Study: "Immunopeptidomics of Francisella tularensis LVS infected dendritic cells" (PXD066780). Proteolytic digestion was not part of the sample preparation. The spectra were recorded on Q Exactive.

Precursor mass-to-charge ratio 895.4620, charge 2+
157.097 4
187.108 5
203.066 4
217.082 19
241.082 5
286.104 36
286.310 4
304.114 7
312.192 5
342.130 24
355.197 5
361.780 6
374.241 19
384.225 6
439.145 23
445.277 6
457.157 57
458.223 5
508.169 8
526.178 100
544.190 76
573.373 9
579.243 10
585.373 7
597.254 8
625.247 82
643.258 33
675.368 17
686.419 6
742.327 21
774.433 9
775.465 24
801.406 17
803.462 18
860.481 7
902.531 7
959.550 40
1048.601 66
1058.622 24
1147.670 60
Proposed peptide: (-17.03)-QETDSVVSSVTTKAKGVA
How sure: confident, 99%
PTMs: cyclisation to pyroglutamate on the N-terminus | Elemental formula: C75H128N20O30 | Mass error: -0.6 ppm | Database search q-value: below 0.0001 | Source protein: P2X purinoceptor 4 (P2rx4, Q9JJX6) | Residues: 55-72 | Protein's organism: Mus musculus | Order taken from the database: Q1-E2, S8-V10, K15-G16, V17-A18
Matched peaks: int. GV = 157.097 | int. SV = 187.108 | int. DS = 203.066 | int. TD = 217.082 | b2 = 241.082 | int. TDS-H2O = 286.104 | int. TDS = 304.114 | b3 = 342.130 | y4 = 374.241 | b4-H2O = 439.145 | y5 = 445.277 | b4 = 457.157 | b5-H2O = 526.178 | b5 = 544.190 | y6 = 573.373 | b6-H2O = 625.247 | b6 = 643.258 | b7 = 742.327 | y8 = 775.465 | b16++ = 801.406 | y11 = 1048.601 | y12 = 1147.670